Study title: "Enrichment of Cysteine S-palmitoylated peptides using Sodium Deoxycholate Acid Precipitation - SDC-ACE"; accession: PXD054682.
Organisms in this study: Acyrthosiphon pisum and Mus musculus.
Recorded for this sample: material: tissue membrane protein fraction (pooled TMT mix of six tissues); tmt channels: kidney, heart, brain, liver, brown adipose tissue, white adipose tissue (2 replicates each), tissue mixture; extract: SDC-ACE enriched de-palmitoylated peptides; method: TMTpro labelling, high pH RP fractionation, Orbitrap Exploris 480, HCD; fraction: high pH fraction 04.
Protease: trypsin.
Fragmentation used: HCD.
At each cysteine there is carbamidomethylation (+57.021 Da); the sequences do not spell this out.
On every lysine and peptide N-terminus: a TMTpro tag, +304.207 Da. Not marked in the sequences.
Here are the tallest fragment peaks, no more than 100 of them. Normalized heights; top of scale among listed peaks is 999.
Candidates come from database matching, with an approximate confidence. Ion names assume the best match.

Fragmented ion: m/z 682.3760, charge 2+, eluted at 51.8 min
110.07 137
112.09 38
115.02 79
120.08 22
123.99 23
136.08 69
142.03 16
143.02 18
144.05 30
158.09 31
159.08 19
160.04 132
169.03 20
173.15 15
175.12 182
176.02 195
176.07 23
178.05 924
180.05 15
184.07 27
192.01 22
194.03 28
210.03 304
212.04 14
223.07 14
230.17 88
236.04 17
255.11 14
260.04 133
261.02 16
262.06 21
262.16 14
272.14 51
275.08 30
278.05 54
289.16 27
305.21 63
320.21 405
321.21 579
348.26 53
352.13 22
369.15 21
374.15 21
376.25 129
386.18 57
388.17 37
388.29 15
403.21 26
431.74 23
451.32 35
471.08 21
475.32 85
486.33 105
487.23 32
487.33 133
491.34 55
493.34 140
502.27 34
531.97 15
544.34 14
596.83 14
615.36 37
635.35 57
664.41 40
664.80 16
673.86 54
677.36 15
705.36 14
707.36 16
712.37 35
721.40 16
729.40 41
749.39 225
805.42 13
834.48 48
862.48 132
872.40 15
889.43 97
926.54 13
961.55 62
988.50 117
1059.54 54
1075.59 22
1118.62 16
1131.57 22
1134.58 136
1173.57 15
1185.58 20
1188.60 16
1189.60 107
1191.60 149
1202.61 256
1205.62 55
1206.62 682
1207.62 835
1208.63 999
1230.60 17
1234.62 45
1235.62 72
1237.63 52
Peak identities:
175.12 y1 +R
289.16 y2 +N
403.21 y3 +N
502.27 y4 +V
615.36 y5 +I
729.40 y6 +N
889.43 y7 +C
988.50 y8 +V
376.25 b1 +A
475.32 b2 +V
635.35 b3 +C
749.39 b4 +N
862.48 b5 +I
961.55 b6 +V
1075.59 b7 +N
158.09 y1-NH3
272.14 y2-NH3
386.18 y3-NH3
712.37 y6-NH3
872.40 y7-NH3
348.26 a1
721.40 a4
834.48 a5
673.86 precursor-NH3^2
112.09 immonium R-NH3
305.21 cleaved tag
Candidate: AVCNIVNNR
Conf.: 0.99
Formula: C50[13C]7H99N17[15N]2O17S; Monoisotopic mass: 1362.7363 Da; Matched intensity: 18%; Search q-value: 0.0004; Protein's organism: Mus musculus; Stretches of unproven order: none